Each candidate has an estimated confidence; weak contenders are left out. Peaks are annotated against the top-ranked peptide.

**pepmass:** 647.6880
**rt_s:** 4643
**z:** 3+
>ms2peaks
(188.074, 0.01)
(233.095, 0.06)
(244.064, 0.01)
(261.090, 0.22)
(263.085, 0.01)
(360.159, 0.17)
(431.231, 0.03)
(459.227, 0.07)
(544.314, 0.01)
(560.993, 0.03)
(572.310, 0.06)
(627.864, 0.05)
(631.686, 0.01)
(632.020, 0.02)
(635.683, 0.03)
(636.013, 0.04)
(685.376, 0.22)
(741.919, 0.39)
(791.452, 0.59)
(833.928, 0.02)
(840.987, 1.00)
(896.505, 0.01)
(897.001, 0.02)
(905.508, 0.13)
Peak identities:
m/z 627.864: y10++
m/z 685.376: y11++
m/z 741.919: y12++
m/z 791.452: y13++
m/z 840.987: y14++
m/z 560.993: y14+++
m/z 905.508: y15++
m/z 261.090: b2+
m/z 360.159: b3+
m/z 459.227: b4+
m/z 572.310: b5+
m/z 833.928: b14++
m/z 896.505: y15-H2O++
m/z 897.001: y15-NH3++
m/z 233.095: a2+
m/z 431.231: a4+
m/z 544.314: a5+
Possible peptides: {"MEVVLDNPYILIHEKK": 0.90}
Theoretical neutral mass: 1940.0441 Da
Precursor error: -1.0 ppm
Share of listed intensity explained: 96%
Bonds covered: 7 of 15
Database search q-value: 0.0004
Measured neutral mass: 1940.042 Da

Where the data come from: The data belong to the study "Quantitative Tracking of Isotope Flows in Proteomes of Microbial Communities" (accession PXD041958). Proteins were proteolysed with trypsin. Spectra were acquired by CID fragmentation; the instrument was LTQ Orbitrap Velos.